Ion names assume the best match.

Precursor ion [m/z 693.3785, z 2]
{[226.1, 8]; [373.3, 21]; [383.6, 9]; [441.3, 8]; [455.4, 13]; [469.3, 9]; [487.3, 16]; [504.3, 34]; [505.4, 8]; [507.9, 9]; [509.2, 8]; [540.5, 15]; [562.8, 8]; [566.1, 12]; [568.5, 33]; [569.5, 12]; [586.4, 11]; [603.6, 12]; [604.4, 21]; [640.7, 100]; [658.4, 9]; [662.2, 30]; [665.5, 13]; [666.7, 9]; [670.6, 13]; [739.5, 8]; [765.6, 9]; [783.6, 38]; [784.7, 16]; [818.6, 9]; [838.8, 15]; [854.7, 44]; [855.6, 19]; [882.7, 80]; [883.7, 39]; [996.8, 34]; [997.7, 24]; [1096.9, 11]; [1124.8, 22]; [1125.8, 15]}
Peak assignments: 504.3 y(4); 603.6 y(5); 818.6 y(7); 566.1 y(10)^2; 455.4 b(4); 568.5 b(5); 783.6 b(7); 882.7 b(8); 996.8 b(9); 1124.8 b(10); 373.3 y(3)-NH3; 487.3 y(4)-NH3; 586.4 y(5)-NH3; 665.5 b(6)-NH3; 765.6 b(7)-H2O; 540.5 a(5); 505.4 y(4) 13C; 569.5 b(5) 13C; 784.7 b(7) 13C; 883.7 b(8) 13C; 997.7 b(9) 13C; 1125.8 b(10) 13C
What it could be:
  RVQALNTVNQS(+27.99)K (confidence 0.90)
PTMs: formylation on S11; Theoretical neutral mass: 1384.7423 Da; Precursor error: +0.1 ppm; Share of listed intensity explained: 59%; Bonds covered: 7 of 11; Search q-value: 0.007; Protein match: SH3 and PX domain-containing protein 2A (SH3PXD2A, Q5TCZ1); Organism: Homo sapiens; Neutral mass: 1384.742 Da

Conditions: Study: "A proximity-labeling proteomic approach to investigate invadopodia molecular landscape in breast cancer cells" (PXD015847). This one is from Homo sapiens. The sample: strain: MDA-MB-231; material: cells; extract: avidin pulldown of biotinylated proteins. The protease here was trypsin. Run on LTQ Orbitrap Velos. Fragment m/z values are accurate only to about 0.5.